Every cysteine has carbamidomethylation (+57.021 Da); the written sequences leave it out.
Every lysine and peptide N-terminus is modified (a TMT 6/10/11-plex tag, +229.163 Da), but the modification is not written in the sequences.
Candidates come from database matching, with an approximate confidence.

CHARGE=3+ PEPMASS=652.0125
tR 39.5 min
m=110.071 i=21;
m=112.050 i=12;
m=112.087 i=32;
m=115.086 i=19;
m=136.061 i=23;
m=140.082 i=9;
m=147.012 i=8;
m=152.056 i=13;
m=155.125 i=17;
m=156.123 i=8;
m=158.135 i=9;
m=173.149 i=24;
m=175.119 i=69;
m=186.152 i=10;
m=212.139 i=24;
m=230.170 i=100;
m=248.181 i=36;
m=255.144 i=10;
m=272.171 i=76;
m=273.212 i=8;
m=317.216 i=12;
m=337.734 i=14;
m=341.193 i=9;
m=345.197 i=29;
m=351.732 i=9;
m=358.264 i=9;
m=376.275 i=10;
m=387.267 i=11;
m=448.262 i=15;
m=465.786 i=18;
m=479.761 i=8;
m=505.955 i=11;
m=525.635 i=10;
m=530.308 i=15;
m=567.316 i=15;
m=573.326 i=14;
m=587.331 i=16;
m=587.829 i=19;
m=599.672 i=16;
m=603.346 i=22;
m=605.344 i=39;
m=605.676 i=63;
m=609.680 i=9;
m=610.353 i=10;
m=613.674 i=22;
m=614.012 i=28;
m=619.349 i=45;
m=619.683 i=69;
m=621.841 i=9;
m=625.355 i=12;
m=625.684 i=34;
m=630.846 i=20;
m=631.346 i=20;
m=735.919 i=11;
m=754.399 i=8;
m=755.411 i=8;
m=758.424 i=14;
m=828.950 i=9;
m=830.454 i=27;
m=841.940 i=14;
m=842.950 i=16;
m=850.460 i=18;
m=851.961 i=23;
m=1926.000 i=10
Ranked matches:
  DKVEENSVRS[Phospho]PR | 98%
Precursor error: +3.6 ppm; Share of listed intensity explained: 43%; Source protein: PHD finger protein 3 (PHF3, Q92576); Position in protein: 116-127; Taxon: Homo sapiens; Residues the ladder does not order: V3-E4, V8-R9
Interpreted peaks:
230.170 → intact tag
272.171 → y2
175.119 → y1
619.683 → p-H3PO4 3+ isotope
619.349 → p-H3PO4 3+
112.087 → immonium R-NH3
345.197 → b1
631.346 → b7 2+ isotope
630.846 → b7 2+
587.829 → b6 2+ isotope
465.786 → b4 2+
587.331 → b6 2+
530.308 → b5 2+
758.424 → b9 2+
255.144 → y2-NH3
341.193 → y3-H3PO4
621.841 → b7-H2O 2+
351.732 → b2 2+

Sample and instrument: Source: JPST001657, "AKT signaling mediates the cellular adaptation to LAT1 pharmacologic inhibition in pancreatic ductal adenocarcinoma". Sampled organism(s): Homo sapiens. Digestion protease: trypsin. What were the spectra measured on? Q Exactive.